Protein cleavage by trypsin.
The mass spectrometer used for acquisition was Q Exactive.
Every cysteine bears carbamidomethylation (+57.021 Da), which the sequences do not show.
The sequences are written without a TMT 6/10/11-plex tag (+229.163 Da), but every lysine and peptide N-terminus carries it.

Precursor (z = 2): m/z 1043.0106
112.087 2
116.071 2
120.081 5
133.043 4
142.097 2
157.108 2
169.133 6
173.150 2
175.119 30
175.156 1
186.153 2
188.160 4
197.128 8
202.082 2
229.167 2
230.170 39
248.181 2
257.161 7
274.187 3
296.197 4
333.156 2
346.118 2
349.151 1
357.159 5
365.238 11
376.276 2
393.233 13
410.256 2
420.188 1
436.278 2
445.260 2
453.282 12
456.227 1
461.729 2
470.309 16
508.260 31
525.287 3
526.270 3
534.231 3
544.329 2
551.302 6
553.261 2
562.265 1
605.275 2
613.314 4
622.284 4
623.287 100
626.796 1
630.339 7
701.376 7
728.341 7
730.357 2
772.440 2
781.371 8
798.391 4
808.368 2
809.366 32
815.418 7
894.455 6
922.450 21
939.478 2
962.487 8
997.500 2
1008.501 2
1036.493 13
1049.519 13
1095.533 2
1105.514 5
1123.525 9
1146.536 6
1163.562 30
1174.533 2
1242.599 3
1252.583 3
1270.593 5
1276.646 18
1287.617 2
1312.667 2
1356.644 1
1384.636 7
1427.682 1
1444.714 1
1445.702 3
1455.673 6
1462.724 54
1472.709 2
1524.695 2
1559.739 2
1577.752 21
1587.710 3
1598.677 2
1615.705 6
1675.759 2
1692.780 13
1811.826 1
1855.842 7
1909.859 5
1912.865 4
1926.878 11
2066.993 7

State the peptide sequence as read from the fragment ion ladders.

The precursor sits at m/z 1043.0106 with charge 2+, so the neutral mass is 2084.007 Da.

y series (read from the C-terminus; start 19.018, water plus a proton):
y1 175.119: +156.101 = R
y2 274.187: +99.068 = V
y4 470.309: +196.122 = possibly P + V
y5 630.339: +160.030 = C(+57.02)
y6 701.376: +71.037 = A
y7 815.418: +114.042 = N
y8 962.487: +147.069 = F
y9 1049.519: +87.032 = S
y10 1163.562: +114.043 = N
y11 1276.646: +113.084 = L/I
y12 1462.724: +186.078 = W
y13 1577.752: +115.028 = D
y14 1692.780: +115.028 = D
Gap from the last y ion to MH+: 392.23 = Y with the terminal +229.16

b ladder as read from the N-terminus, with a proton (1.007) as the base:
b1 393.233: +392.226 = Y with the terminal +229.16
b2 508.260: +115.027 = D
b3 623.287: +115.027 = D
b4 809.366: +186.079 = W
b5 922.450: +113.084 = L/I
b6 1036.493: +114.043 = N
b7 1123.525: +87.032 = S
b8 1270.593: +147.068 = F
b9 1384.636: +114.043 = N
b10 1455.673: +71.037 = A
b11 1615.705: +160.032 = C(+57.02)
b13 1811.826: +196.121 = possibly P + V
Delta (MH+ - H2O - last b): 255.18 = possibly R + V

From these steps alone: YDDWLNSFNAC[gap 196.121]VR. L stands for leucine or isoleucine, which have the same mass.

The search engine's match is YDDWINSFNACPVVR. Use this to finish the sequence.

- PV: calculated 196.121, observed 196.121
The peptide's calculated mass is 2083.999 Da.

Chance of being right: 0.99
Peak labels:
y1 175.119
y2 274.187
y4 470.309
y5 630.339
y6 701.376
y7 815.418
y8 962.487
y9 1049.519
y10 1163.562
y11 1276.646
y12 1462.724
y13 1577.752
y14 1692.780
b1 393.233
b2 508.260
b3 623.287
b4 809.366
b5 922.450
b6 1036.493
b7 1123.525
b8 1270.593
b9 1384.636
b10 1455.673
b11 1615.705
b13 1811.826
y1-H2O 157.108
y2-NH3 257.161
y4-NH3 453.282
y5-NH3 613.314
y7-NH3 798.391
y10-NH3 1146.536
y12-H2O 1444.714
y12-NH3 1445.702
y13-H2O 1559.739
y14-NH3 1675.759
b3-H2O 605.275
b7-H2O 1105.514
b8-H2O 1252.583
b11-NH3 1598.677
a1 365.238
a4 781.371
a5 894.455
a6 1008.501
a7 1095.533
a8 1242.599
a9 1356.644
a10 1427.682
a11 1587.710
PV-CO internal 169.133
PV internal 197.128
NS internal 202.082
PVV internal 296.197
FNA internal 333.156
NAC internal 346.118
NSF internal 349.151
CPV internal 357.159
SFNA internal 420.188
CPVV internal 456.227
imm. R-NH3 112.087
imm. F 120.081
imm. C(cam) 133.043
cleaved tag 230.170